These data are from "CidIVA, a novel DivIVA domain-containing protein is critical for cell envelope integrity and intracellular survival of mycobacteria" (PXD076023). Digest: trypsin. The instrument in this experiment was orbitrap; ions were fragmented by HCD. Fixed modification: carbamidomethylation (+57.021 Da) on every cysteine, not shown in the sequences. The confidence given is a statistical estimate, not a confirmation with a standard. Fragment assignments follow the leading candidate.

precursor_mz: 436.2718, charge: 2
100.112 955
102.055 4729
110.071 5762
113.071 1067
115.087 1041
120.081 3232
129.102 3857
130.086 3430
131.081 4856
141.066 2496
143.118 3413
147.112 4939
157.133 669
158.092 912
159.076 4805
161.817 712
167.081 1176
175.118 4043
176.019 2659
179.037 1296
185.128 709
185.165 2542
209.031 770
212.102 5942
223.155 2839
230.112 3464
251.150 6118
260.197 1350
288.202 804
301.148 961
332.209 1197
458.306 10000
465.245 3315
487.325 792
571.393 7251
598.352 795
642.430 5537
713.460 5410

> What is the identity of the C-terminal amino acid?
The residue is arginine (R).

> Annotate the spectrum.
- 131.081: a2
- 141.066: b2-H2O
- 157.133: internal AL-CO
- 158.092: y1-NH3
- 159.076: b2
- 175.118: y1
- 185.128: internal AL
- 212.102: b3-H2O
- 230.112: b3
- 288.202: y2
- 301.148: b4
- 458.306: y4
- 571.393: y5
- 642.430: y6
- 713.460: y7

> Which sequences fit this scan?
1) ASAALGLLR, 99%

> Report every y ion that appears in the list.
y1, y2, y4, y5, y6 and y7.

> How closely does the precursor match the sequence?
The m/z calculates to 436.2716, so the error is +0.4 ppm.